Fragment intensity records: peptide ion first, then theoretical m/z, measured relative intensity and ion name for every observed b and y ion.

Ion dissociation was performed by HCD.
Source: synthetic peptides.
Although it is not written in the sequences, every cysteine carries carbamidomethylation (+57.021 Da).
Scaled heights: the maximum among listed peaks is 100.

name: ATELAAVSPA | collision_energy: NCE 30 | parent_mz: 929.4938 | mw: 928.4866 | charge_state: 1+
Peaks
187.108/39% "y2"
274.140/32% "y3"
302.135/45% "b3"
415.219/49% "b4"
486.256/69% "b5"
557.293/100% "b6"
656.361/25% "b7"
743.393/22% "b8"

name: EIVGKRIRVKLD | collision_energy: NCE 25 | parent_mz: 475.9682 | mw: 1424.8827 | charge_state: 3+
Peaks
243.134/10% "b2"
542.851/20% "y9++"
592.385/100% "y10++"

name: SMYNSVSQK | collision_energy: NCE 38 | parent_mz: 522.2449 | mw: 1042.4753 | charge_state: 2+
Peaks
147.113/26% "y1"
219.080/36% "b2"
275.171/19% "y2"
362.203/100% "y3"
382.143/5% "b3"
461.272/21% "y4"
548.304/52% "y5"
662.347/55% "y6"
825.410/62% "y7"

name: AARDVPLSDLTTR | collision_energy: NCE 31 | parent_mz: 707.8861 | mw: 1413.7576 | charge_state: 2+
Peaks
175.119/20% "y1"
414.210/20% "b4"
490.298/100% "y4"
902.494/60% "y8"
925.474/80% "b9"

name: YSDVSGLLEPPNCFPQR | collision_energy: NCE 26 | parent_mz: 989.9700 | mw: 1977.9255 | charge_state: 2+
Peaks
366.130/5% "b3"
400.230/7% "y3"
465.198/2% "b4"
508.243/3% "y8++"
547.299/2% "y4"
552.230/2% "b5"
609.251/1% "b6"
707.329/2% "y5"
722.336/7% "b7"
835.420/8% "b8"
918.425/4% "y7"
964.462/19% "b9"
1015.478/100% "y8"
1144.520/19% "y9"
1257.604/13% "y10"
1370.688/2% "y11"
1427.710/4% "y12"
1514.742/3% "y13"

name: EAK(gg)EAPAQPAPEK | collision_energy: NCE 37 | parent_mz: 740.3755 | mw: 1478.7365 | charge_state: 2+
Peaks
147.113/9% "y1"
201.087/2% "b2"
276.155/7% "y2"
373.208/100% "y3"
443.225/40% "b3"
444.245/15% "y4"
541.298/90% "y5"
572.267/2% "b4"
640.336/1% "y11++"
643.305/4% "b5"
669.357/3% "y6"
740.394/8% "y7"
811.394/2% "b7"
837.446/63% "y8"
908.484/34% "y9"
939.453/2% "b8"
1037.526/18% "y10"

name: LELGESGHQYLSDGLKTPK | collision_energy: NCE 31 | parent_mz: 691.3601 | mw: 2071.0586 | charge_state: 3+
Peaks
147.113/8% "y1"
243.134/92% "b2"
244.166/33% "y2"
322.211/4% "y6++"
345.213/16% "y3"
356.218/4% "b3"
423.240/1% "y8++"
473.308/4% "y4"
643.414/14% "y6"
686.336/1% "b7"
693.872/7% "y12++"
722.383/6% "y13++"
758.441/5% "y7"
765.899/22% "y14++"
823.394/1% "b8"
830.420/8% "y15++"
845.473/17% "y8"
858.931/65% "y16++"
915.473/100% "y17++"
958.557/9% "y9"
979.995/17% "y18++"
1114.516/2% "b10"
1121.620/14% "y10"
1249.679/6% "y11"

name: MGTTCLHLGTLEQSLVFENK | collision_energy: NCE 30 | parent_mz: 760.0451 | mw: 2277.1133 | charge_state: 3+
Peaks
147.113/12% "y1"
189.069/35% "b2"
261.156/58% "y2"
290.117/19% "b3"
390.198/28% "y3"
391.165/7% "b4"
401.173/1% "b7++"
536.749/5% "b10++"
537.267/100% "y4"
593.291/2% "b11++"
636.335/66% "y5"
657.813/6% "b12++"
721.842/5% "b13++"
749.419/34% "y6"
765.358/11% "b14++"
801.338/13% "b7"
807.928/11% "y14++"
836.451/61% "y7"
914.422/11% "b8"
944.485/7% "y16++"
944.968/10% "b17++"
964.510/26% "y8"
971.444/6% "b9"
995.009/15% "y17++"
1045.533/10% "y18++"
1072.491/14% "b10"
1074.044/32% "y19++"
1093.552/18% "y9"
1185.575/6% "b11"
1206.636/7% "y10"
1307.684/2% "y11"
1314.618/11% "b12"
1364.706/18% "y12"
1477.790/9% "y13"

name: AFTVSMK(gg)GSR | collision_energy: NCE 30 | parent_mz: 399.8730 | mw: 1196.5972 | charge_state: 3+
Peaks
175.119/11% "y1"
219.113/15% "b2"
262.151/3% "y2"
281.159/5% "y4++"
319.172/44% "y3"
320.160/6% "b3"
346.679/4% "y5++"
390.195/13% "y6++"
439.729/5% "y7++"
440.223/2% "b7++"
490.253/1% "y8++"
561.310/23% "y4"
692.351/17% "y5"
779.383/100% "y6"
878.451/8% "y7"
879.439/3% "b7"
979.499/2% "y8"

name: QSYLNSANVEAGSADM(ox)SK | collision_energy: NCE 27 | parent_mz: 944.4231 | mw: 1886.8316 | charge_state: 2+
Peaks
147.113/3% "y1"
216.098/22% "b2"
234.145/11% "y2"
379.161/50% "b3"
381.180/17% "y3"
492.245/18% "b4"
496.207/18% "y4"
567.244/19% "y5"
606.288/11% "b5"
654.276/19% "y6"
693.320/7% "b6"
698.804/3% "y14++"
711.298/61% "y7"
755.346/4% "y15++"
764.357/7% "b7"
782.335/68% "y8"
836.878/10% "y16++"
878.400/6% "b8"
880.394/1% "y17++"
911.378/100% "y9"
977.469/10% "b9"
1010.446/42% "y10"
1106.511/8% "b10"
1124.489/69% "y11"
1177.548/7% "b11"
1195.526/47% "y12"
1234.570/1% "b12"
1282.558/54% "y13"
1396.601/69% "y14"
1509.685/25% "y15"
1672.748/8% "y16"
1741.733/1% "b17"